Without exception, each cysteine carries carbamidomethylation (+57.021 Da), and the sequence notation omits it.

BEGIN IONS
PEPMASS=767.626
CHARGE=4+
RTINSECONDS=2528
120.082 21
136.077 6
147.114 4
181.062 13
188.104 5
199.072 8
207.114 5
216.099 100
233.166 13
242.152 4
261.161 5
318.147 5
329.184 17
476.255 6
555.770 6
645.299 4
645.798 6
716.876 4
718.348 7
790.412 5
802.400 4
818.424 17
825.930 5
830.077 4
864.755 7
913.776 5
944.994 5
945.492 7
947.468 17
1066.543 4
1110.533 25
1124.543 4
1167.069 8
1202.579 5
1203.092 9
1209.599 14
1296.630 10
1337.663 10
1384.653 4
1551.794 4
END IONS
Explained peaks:
147.114: y1+ +K
818.424: y7+
947.468: y8+ +E
1110.533: y9+ +Y
555.770: y9++
1209.599: y10+ +V
1337.663: y11+ +Q
1551.794: y13+ +TI
825.930: y14++ +V
944.994: y16++ +HT
1167.069: y20++
1202.579: y21++ +A
913.776: y24+++ +FST
216.099: b2+ +SQ
329.184: b3+ +I
476.255: b4+ +F
1296.630: b23++
864.755: b23+++
716.876: y12-H2O++
199.072: b2-NH3+
718.348: b7-NH3+
188.104: a2+
233.166: internal IF-CO
242.152: internal QI
261.161: internal IF
120.082: immonium F
136.077: immonium Y
945.492: y16++ M+1
Candidates: {"SQIFSTASDNQHTVTIQVYEGERPMTK": 0.99}
Modifications: none
Backbone bonds with an ion: 15 of 26
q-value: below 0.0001

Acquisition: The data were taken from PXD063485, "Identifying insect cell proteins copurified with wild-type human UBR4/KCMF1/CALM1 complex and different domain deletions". Sample source (organism): Trichoplusia ni. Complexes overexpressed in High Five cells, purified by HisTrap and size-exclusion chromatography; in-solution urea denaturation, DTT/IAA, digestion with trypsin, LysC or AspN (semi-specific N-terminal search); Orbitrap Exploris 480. Cleaved with trypsin. MS/MS on Orbitrap Exploris 480, fragmentation by HCD.